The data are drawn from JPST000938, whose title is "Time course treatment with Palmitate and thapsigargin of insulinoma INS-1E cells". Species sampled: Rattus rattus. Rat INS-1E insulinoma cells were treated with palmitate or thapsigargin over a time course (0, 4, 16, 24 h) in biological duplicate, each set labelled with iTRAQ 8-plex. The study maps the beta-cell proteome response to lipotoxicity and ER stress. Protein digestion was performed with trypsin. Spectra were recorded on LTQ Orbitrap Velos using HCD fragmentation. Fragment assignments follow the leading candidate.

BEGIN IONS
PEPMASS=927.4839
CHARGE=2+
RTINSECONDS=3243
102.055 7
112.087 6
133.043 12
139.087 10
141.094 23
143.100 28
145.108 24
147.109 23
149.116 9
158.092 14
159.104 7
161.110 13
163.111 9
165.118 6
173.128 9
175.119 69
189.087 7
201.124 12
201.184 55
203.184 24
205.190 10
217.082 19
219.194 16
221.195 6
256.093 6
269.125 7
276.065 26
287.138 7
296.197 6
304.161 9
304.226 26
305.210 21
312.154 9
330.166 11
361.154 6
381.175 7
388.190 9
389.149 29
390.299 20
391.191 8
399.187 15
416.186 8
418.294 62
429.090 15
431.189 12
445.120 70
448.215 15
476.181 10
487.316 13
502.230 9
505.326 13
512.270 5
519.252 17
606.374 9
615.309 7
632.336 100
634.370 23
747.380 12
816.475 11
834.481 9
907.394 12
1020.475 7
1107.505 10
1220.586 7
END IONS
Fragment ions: {"y1": 175.119, "y2": 304.161, "y3": 391.191, "y4": 448.215, "y5": 519.252, "y6": 632.336, "y8": 907.394, "y9": 1020.475, "y10": 1107.505, "y11": 1220.586, "b1": 418.294, "b2": 505.326, "b3": 634.370, "b5": 834.481, "y1-17": 158.092, "y2-17": 287.138, "y4-17": 431.189, "y5-17": 502.230, "y6-17": 615.309, "b2-18": 487.316, "b5-18": 816.475, "a1": 390.299, "a3": 606.374, "int. LS-28": 173.128, "int. SE-28": 189.087, "int. LS": 201.124, "int. SE": 217.082, "int. C[Carbamidomethyl]D": 276.065, "int. SEL-18": 312.154, "int. SEL": 330.166, "int. SLC[Carbamidomethyl]": 361.154, "int. LC[Carbamidomethyl]D": 389.149, "int. SLC[Carbamidomethyl]D": 476.181, "Imm-E": 102.055, "Imm-R-17": 112.087, "Imm-C(cam)": 133.043, "intact tag": 305.210}
Putative IDs:
1) [iTRAQ8plex]-ISELSLC[Carbamidomethyl]DLAGSER [secure, 99%]
Modified residues: an iTRAQ 8-plex tag on the N-terminus and carbamidomethylation on C7 | Chemical formula: C70[13C]7H132N21[15N]O28S | Monoisotopic mass: 1852.9507 Da | Precursor mass error: +1.4 ppm | Share of listed intensity explained: 59% | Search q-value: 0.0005 | Source protein: Kinesin-like protein (Kif20a, A6J2V3) | Precursor neutral mass: 1852.953 Da | Order not shown by the fragments: C7-D8